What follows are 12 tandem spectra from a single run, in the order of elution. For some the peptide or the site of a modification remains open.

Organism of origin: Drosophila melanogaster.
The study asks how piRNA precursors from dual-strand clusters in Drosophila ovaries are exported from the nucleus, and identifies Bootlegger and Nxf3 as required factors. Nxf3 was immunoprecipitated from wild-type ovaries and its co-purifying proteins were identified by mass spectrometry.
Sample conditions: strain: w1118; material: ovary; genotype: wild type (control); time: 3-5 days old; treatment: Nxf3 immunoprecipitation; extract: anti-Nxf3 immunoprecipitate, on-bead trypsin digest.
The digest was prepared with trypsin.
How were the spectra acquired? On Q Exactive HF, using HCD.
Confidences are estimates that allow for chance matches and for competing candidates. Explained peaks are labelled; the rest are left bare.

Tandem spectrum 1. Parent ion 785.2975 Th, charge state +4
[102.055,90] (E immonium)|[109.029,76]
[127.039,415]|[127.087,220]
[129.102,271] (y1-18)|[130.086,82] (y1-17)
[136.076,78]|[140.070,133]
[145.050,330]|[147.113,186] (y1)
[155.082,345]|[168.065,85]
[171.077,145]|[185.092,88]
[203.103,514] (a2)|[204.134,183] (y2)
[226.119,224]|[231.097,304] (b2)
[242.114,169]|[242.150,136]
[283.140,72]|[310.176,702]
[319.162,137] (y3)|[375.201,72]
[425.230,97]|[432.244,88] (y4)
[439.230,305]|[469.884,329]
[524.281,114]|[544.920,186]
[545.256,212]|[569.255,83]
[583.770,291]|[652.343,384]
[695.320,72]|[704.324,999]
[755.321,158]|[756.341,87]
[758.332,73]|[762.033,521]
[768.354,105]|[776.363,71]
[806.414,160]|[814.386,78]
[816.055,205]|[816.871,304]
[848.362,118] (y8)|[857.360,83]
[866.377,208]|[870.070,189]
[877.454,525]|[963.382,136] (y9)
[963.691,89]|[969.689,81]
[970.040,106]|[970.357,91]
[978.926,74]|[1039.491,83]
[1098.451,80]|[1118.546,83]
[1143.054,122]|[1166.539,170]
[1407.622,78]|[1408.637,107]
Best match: TEEGDEDDHDDDKKAGDDDADGDEDIDGK picked at isotope +2 (confidence 90%)

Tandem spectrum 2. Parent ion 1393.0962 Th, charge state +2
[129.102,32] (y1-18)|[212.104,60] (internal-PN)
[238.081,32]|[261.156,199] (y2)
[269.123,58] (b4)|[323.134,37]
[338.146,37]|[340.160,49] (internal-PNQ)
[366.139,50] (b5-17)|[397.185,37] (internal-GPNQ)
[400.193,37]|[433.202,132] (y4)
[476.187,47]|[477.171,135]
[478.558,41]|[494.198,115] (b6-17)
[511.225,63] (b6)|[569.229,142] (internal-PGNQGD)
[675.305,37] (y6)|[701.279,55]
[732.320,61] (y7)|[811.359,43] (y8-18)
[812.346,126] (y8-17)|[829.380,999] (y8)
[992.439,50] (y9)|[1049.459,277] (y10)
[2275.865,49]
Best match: GGGPNQPNQNANQEQSN(deam)GYPGNQGDNK (confidence 35%); or GGGPNQPNQN(deam)ANQEQSNGYPGNQGDNK (confidence 15%); or GGGPNQPNQNAN(deam)QEQSNGYPGNQGDNK (confidence 15%); or GGGPNQPN(deam)QNANQEQSNGYPGNQGDNK (confidence 10%)

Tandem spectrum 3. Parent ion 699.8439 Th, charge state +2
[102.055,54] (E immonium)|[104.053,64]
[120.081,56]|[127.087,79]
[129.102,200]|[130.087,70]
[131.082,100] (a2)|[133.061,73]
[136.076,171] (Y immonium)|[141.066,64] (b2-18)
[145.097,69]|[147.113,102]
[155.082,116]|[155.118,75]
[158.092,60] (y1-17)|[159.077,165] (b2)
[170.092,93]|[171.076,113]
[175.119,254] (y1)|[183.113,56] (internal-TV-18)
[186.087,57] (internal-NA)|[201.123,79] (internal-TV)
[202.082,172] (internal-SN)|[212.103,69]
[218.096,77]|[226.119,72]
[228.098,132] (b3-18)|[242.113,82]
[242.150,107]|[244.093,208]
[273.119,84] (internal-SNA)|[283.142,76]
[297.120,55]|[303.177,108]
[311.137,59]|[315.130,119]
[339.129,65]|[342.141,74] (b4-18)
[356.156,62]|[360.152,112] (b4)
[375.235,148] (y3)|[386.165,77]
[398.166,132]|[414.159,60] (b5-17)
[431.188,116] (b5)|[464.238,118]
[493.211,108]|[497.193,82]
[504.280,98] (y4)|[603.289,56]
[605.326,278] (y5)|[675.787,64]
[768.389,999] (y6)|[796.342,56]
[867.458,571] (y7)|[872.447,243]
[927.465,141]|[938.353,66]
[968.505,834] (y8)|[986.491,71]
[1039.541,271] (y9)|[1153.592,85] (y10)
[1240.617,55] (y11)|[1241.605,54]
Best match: ASSNATVYTETVR (confidence 99%)

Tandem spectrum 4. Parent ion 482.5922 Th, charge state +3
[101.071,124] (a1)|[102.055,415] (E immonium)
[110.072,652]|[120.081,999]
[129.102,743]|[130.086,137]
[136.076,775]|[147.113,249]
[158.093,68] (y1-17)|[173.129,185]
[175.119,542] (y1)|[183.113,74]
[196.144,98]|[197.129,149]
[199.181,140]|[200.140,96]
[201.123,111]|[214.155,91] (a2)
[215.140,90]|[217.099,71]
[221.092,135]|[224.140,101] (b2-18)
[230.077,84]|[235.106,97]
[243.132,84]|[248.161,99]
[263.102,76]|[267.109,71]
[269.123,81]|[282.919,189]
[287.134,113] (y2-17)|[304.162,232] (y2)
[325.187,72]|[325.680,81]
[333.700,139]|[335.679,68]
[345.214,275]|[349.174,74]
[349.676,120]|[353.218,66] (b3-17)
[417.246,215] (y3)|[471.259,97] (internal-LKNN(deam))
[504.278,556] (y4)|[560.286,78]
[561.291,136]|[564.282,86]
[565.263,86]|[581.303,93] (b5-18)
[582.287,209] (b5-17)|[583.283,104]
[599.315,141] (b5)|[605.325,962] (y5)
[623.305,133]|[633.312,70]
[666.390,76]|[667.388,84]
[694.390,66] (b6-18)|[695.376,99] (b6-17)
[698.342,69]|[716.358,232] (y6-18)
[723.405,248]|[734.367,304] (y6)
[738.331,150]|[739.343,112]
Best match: QLKNN(deam)LETSIER (confidence 45%); or QLKN(deam)NLETSIER (confidence 45%); or Q(deam)LKNNLETSIER (confidence 5%)
The doubt is over which residue is modified.

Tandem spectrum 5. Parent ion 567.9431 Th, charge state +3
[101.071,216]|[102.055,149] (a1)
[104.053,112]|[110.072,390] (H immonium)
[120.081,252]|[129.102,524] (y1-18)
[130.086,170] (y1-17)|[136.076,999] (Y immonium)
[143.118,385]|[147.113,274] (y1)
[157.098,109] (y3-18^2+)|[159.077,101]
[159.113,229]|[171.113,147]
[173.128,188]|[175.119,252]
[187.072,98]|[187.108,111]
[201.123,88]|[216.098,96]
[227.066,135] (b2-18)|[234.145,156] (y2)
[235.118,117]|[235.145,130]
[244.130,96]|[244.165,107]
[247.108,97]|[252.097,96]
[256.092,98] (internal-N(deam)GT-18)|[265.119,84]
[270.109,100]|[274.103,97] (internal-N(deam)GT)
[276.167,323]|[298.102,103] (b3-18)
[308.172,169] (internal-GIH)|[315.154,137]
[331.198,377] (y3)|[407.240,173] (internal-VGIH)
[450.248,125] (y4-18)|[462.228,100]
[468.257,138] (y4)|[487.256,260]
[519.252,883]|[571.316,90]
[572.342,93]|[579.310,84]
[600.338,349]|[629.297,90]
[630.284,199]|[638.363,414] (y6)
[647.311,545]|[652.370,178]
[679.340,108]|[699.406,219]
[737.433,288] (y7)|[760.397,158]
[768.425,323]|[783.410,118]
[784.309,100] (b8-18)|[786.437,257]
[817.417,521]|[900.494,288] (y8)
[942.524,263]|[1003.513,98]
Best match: EN(deam)AN(deam)GTNVYVGIHPSK (confidence 70%); or EN(deam)ANGTN(deam)VYVGIHPSK (confidence 15%); or ENAN(deam)GTN(deam)VYVGIHPSK (confidence 5%)
The doubt is over which residue is modified.

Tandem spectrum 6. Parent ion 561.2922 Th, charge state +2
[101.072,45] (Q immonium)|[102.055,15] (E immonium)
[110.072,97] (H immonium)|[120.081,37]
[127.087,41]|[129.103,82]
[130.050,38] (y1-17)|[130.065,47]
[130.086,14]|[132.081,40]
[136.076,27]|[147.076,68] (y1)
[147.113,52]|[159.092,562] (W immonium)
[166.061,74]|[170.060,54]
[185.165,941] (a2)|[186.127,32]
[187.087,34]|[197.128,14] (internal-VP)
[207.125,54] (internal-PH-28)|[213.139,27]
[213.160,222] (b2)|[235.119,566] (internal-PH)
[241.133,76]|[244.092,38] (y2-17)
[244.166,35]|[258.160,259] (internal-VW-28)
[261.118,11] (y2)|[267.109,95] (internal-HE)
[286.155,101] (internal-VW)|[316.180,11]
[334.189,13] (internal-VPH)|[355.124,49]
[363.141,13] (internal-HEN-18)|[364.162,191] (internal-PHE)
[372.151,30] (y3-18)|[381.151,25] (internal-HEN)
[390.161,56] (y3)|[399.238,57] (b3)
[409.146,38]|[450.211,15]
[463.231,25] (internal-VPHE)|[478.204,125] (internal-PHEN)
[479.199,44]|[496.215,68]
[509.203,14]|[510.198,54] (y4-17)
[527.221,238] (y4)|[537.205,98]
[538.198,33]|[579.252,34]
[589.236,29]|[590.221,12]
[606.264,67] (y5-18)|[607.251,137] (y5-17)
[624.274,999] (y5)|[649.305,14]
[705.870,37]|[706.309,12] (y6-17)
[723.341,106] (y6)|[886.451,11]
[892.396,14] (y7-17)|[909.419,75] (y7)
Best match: LVWVPHENQ (confidence 99%)

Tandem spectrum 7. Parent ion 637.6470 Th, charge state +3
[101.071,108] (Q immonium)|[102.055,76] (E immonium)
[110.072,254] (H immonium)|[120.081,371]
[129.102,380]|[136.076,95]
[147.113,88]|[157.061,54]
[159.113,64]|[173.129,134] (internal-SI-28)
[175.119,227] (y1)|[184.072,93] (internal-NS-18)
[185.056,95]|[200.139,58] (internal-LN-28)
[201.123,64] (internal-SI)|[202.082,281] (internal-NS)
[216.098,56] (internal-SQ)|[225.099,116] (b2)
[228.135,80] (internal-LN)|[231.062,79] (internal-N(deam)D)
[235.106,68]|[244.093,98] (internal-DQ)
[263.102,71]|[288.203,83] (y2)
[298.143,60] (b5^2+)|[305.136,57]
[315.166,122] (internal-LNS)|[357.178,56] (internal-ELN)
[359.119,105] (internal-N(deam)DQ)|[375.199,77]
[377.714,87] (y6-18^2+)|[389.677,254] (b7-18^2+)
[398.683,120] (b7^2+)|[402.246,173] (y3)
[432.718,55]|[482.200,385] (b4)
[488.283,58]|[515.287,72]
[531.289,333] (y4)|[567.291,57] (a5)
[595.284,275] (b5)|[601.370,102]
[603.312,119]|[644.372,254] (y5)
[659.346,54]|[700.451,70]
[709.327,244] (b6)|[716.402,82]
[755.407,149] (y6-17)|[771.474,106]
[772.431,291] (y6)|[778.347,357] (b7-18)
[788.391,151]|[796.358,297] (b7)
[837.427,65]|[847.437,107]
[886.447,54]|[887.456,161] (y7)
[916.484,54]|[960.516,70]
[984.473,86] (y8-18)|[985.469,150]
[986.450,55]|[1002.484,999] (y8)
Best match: HSQELNSIN(deam)DQLENLR (confidence 99%)

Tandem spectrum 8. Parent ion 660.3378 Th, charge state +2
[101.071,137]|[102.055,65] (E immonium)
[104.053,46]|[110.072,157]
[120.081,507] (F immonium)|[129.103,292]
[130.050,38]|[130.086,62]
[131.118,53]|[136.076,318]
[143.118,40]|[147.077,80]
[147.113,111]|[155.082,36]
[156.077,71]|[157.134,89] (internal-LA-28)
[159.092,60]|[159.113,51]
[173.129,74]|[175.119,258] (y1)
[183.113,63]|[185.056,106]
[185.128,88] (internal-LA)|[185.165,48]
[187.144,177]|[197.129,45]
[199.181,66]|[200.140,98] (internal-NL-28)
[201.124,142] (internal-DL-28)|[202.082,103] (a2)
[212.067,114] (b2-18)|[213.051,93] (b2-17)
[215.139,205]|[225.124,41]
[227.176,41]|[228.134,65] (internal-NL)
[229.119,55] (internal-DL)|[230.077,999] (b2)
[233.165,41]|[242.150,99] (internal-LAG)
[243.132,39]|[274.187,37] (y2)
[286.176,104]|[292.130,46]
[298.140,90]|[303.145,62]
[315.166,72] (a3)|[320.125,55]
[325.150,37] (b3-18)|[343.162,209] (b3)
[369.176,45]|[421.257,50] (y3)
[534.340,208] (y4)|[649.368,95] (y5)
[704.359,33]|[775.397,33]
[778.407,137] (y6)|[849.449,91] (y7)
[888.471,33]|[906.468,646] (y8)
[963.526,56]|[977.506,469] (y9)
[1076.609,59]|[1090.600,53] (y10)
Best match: N(deam)NLAGAEDLFVR (confidence 50%); or NN(deam)LAGAEDLFVR (confidence 50%)
The doubt is over which residue is modified.

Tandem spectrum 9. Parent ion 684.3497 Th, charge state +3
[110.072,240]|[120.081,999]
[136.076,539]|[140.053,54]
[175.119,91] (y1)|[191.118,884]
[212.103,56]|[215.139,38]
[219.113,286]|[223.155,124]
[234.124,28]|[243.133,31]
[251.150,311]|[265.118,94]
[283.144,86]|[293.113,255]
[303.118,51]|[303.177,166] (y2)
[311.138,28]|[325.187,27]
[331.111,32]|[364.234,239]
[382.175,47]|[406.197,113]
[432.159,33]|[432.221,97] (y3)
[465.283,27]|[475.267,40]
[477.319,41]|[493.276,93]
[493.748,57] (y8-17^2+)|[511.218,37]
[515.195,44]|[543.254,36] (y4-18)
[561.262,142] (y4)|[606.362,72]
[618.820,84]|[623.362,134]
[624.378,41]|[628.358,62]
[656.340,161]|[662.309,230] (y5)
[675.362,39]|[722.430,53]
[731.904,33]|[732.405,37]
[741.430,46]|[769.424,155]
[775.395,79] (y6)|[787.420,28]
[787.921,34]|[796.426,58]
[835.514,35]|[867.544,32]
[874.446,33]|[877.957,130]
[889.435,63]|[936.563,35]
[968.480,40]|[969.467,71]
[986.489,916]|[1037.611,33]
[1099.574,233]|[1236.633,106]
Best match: MNM(ox)ILVNKSDLLTEEQR picked at isotope +1 (confidence 45%); or M(ox)NMILVNKSDLLTEEQR picked at isotope +1 (confidence 25%)
The doubt is over which residue is modified.

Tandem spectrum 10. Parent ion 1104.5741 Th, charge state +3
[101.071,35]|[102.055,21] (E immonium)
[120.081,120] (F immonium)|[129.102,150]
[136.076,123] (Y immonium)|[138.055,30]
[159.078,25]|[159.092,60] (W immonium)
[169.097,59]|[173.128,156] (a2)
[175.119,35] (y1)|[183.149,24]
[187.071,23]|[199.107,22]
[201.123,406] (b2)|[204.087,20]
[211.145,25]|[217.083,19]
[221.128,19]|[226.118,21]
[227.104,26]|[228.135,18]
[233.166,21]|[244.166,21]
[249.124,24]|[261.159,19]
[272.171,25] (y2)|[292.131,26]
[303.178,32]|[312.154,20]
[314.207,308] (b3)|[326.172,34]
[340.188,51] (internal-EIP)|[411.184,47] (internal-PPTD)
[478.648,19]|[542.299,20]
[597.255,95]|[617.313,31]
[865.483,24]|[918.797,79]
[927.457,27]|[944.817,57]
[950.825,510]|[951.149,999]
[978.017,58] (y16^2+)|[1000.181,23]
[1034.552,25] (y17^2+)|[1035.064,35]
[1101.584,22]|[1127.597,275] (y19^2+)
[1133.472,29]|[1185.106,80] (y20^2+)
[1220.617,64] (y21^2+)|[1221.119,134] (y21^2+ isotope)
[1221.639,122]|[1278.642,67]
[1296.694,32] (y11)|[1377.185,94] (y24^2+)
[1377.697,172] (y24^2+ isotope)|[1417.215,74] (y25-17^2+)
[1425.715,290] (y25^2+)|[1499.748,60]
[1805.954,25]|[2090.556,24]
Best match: TVLFPPTDAN(deam)GEIPELYRPAEWLSEVIPR picked at isotope +1 (confidence 90%)

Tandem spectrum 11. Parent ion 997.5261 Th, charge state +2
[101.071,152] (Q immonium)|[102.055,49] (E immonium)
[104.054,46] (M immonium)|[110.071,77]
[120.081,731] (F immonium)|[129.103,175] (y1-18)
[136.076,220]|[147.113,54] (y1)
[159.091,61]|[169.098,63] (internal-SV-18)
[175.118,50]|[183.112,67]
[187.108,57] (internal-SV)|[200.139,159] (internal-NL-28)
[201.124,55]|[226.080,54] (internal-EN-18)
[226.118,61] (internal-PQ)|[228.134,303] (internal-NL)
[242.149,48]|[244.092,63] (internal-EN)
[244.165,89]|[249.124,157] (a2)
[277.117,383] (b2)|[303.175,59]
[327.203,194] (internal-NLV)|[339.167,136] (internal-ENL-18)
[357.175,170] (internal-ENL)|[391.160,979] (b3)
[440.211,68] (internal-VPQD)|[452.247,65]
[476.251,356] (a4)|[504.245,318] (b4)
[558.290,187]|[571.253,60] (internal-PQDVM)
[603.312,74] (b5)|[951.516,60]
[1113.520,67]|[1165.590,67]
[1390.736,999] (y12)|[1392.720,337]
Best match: FENLVPQDVMNLFSVLK picked at isotope +1 (confidence 80%)

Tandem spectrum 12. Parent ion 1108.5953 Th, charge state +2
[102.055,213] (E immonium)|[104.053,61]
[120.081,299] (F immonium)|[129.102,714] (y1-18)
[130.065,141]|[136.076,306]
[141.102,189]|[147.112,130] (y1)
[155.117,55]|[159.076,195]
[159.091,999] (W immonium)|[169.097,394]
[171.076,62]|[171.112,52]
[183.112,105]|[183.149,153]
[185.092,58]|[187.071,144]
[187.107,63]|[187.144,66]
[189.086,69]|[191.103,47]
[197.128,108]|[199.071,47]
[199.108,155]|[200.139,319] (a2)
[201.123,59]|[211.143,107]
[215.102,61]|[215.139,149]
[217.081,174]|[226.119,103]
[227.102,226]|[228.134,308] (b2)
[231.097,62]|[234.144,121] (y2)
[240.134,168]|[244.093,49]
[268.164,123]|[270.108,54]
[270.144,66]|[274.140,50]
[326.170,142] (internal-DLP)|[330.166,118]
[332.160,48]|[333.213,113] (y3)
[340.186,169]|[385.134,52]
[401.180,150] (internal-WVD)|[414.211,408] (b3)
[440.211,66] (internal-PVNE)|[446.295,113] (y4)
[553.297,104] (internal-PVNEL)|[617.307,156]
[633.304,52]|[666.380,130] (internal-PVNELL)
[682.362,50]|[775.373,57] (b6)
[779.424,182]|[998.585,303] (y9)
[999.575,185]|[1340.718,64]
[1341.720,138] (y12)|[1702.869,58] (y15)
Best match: NLWVDFVN(deam)DLPVNELLVSK picked at isotope +1 (confidence 65%); or NLWVDFVNDLPVN(deam)ELLVSK picked at isotope +1 (confidence 25%)